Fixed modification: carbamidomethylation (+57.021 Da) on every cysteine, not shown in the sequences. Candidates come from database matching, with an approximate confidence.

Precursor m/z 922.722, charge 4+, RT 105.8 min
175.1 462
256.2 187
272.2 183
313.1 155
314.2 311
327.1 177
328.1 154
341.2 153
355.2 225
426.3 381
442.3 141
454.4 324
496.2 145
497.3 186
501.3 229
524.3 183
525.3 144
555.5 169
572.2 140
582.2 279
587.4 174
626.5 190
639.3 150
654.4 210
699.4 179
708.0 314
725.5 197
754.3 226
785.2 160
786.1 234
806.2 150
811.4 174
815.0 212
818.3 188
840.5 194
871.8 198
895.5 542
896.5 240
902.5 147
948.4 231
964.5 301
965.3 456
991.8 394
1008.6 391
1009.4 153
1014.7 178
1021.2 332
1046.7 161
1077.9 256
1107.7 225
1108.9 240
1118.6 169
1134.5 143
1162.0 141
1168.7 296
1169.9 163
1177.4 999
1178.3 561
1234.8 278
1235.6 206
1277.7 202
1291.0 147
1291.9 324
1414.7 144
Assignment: APSVVAGPTDLVIDPTNLWLTIHESIGHATEYDR [99%]
Formula: C165H255N43O53
Theoretical neutral mass: 3686.8580 Da
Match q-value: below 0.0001
Taxon: Mycolicibacterium smegmatis
Fragment matches:
mz,ion
175.1,y1
256.2,b3
272.2,y2-H2O
327.1,a4
355.2,b4
426.3,a5
454.4,b5
497.3,a6
582.2,y4
639.3,y11²⁺
708.0,y12²⁺
754.3,y6
785.2,y20³⁺
815.0,y14²⁺
895.5,b10
896.5,b10 isotope
948.4,y8
965.3,b19-H2O²⁺
1008.6,b11
1009.4,b11 isotope
1021.2,y17²⁺
1077.9,y18²⁺
1107.7,b12
1177.4,y20²⁺
1234.8,y21²⁺
1291.0,y22²⁺
1414.7,y12

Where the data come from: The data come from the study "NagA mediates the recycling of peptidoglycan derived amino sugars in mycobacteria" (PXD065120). The sample originates from Mycolicibacterium smegmatis. enzyme=trypsin. Instrument: Orbitrap Fusion. Fragments were measured at unit resolution, so match them within 0.5 m/z.